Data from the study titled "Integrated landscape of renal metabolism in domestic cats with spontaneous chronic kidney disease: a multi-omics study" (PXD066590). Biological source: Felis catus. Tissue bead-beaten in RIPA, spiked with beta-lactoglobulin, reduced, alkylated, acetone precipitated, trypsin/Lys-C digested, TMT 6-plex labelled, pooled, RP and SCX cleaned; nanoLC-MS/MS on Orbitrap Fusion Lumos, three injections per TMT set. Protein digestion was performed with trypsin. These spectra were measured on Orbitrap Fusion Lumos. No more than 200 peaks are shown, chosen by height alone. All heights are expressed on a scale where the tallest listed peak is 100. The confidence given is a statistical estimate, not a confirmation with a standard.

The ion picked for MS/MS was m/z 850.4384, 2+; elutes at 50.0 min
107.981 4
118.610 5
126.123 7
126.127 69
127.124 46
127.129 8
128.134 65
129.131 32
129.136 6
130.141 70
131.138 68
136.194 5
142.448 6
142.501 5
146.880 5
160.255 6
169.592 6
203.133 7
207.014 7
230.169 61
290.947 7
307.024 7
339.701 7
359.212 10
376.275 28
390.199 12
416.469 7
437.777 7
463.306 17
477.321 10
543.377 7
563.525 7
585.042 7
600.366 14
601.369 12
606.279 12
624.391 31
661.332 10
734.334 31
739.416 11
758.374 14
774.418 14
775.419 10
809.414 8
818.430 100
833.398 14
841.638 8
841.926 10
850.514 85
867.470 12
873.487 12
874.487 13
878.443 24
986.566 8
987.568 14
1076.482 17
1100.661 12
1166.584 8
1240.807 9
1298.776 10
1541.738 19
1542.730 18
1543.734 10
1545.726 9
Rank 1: [+229.1629]-C[+57.0215]SEQVQDFTK[+229.1629] (0.99)
Molecular formula: C67[13C]8H120N16[15N]2O24S; Calculated mass: 1698.8653 Da; Precursor mass error: -1.8 ppm; Bonds covered: 8 of 9; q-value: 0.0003; Measured neutral mass: 1698.862 Da
Peak labels: y1 (376.275) | y2 (477.321) | y3 (624.391) | y4 (739.416) | y5 (867.470) | b1 (390.199) | b3 (606.279) | b4 (734.334) | b5 (833.398) | b7 (1076.482) | precursor-17^2 (841.926) | whole tag (230.169) | reporter ion (126.123) | reporter ion (126.127) | reporter ion (127.124) | reporter ion (127.129) | reporter ion (128.134) | reporter ion (129.131) | reporter ion (129.136) | reporter ion (130.141) | reporter ion (131.138)